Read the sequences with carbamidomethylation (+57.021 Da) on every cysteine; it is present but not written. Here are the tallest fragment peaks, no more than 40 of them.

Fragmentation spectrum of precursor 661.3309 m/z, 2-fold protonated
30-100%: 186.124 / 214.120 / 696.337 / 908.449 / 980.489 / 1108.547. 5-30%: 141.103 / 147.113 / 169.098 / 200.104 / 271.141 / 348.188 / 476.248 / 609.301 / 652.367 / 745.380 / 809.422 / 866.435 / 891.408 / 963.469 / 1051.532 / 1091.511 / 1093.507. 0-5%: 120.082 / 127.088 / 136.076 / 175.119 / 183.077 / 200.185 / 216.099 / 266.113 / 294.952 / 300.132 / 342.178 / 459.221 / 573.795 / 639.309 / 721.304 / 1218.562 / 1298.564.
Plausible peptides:
1. NVGANGIGYQSNK (99%)
Formula: C55H88N18O20
Calculated mass: 1320.6422 Da
Precursor error: +3.8 ppm
Explained intensity: 79%
Bond coverage: 10 of 12
Taxon: Homo sapiens
Precursor neutral mass: 1320.647 Da
Order not fixed by the main ion series: N1-V2, S11-N12
Peak labels: 136.08 -> Y immonium, 147.11 -> y1, 186.12 -> a2, 214.12 -> b2, 216.10 -> int. QS, 271.14 -> b3, 300.13 -> int. GANG, 342.18 -> b4, 348.19 -> y3, 459.22 -> y4-NH3, 476.25 -> y4, 609.30 -> b7-NH3, 639.31 -> y5, 696.34 -> y6, 809.42 -> y7, 866.44 -> y8, 963.47 -> y9-NH3, 980.49 -> y9, 1051.53 -> y10, 1091.51 -> y11-NH3, 1108.55 -> y11

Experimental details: The sample comes from Homo sapiens. Digestion of the proteins employed trypsin. Peptide fragmentation: HCD.